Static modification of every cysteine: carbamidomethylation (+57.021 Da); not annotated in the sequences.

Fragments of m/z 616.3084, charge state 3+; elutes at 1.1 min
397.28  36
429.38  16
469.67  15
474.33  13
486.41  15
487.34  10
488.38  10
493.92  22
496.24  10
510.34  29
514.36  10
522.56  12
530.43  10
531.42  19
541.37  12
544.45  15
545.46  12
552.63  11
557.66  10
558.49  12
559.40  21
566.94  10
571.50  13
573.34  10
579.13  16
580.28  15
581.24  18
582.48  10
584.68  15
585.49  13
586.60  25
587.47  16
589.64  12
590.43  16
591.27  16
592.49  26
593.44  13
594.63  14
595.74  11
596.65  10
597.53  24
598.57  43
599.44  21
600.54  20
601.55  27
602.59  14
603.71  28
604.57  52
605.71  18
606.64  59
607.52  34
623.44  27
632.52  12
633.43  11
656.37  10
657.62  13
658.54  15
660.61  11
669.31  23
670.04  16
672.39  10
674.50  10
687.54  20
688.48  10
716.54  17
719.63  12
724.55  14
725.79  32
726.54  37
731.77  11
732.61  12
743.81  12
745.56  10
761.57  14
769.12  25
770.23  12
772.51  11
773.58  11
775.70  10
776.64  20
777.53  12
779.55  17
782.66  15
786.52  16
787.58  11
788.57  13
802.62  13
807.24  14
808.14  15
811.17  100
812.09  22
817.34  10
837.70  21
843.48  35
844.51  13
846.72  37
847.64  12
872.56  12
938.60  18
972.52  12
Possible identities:
  APNLYQTSEGYLLYSK [near certain]
Theoretical neutral mass: 1845.9149 Da
Mass error: -6.2 ppm
Explained intensity: 16%
Bonds covered: 9 of 15
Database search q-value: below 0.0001
Measured neutral mass: 1845.903 Da
Labelled peaks: 397.28 y3 +YSK; 510.34 y4 +L; 623.44 y5 +L; 786.52 y6 +Y; 843.48 y7 +G; 972.52 y8 +E; 530.43 y9++ +S; 726.54 y12++ +YQT; 559.40 b5; 725.79 b13++; 541.37 b5-H2O; 787.58 y6 M+1; 844.51 y7 M+1

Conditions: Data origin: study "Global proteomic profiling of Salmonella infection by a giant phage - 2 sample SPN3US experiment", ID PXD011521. The sample was digested using trypsin. The mass spectrometer was LTQ Orbitrap Velos. MS2 resolution: low (0.5 m/z tolerance).